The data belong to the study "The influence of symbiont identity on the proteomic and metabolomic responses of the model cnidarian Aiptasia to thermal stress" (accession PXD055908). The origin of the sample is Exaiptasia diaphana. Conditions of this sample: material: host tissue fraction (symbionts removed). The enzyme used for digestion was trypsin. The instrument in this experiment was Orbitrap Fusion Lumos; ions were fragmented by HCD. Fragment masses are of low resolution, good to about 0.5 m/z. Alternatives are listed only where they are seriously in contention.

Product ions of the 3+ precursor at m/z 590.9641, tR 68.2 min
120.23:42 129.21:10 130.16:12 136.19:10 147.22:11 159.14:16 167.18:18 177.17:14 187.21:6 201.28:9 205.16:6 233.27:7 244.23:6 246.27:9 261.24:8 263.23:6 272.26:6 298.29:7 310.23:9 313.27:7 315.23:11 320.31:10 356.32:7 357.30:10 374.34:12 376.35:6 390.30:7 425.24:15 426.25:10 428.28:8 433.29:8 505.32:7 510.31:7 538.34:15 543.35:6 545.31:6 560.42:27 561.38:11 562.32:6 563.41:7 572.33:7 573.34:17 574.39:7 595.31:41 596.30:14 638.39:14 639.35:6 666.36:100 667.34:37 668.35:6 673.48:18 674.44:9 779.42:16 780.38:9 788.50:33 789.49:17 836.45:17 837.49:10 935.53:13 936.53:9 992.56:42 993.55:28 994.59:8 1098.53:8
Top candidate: [Carbamidomethyl]-HDDIGAIGFDLWQVK (confidence 50%) / H[Carbamidomethyl]DDIGAIGFDLWQVK (confidence 20%)
Positional isomers that this scan does not fully resolve.
Neutral mass: 1769.870 Da
Ions assigned, assuming the first:
m/z 147.22: y1 +K
m/z 246.27: y2 +V
m/z 374.34: y3 +Q
m/z 560.42: y4 +W
m/z 673.48: y5 +L
m/z 788.50: y6 +D
m/z 935.53: y7 +F
m/z 992.56: y8 +G
m/z 310.23: b2 +[Carbamidomethyl]-HD
m/z 425.24: b3 +D
m/z 538.34: b4 +I
m/z 595.31: b5 +G
m/z 298.29: b5++
m/z 666.36: b6 +A
m/z 779.42: b7 +I
m/z 390.30: b7++
m/z 836.45: b8 +G
m/z 1098.53: b10 +FD
m/z 129.21: y1-H2O
m/z 130.16: y1-NH3
m/z 356.32: y3-H2O
m/z 357.30: y3-NH3
m/z 543.35: y4-NH3
m/z 167.18: a1
m/z 510.31: a4
m/z 638.39: a6
m/z 120.23: immonium F
m/z 159.14: immonium W
m/z 561.38: y4 isotope
m/z 596.30: b5 isotope
m/z 667.34: b6 isotope
m/z 674.44: y5 isotope
m/z 780.38: b7 isotope
m/z 789.49: y6 isotope
m/z 837.49: b8 isotope
m/z 936.53: y7 isotope
m/z 993.55: y8 isotope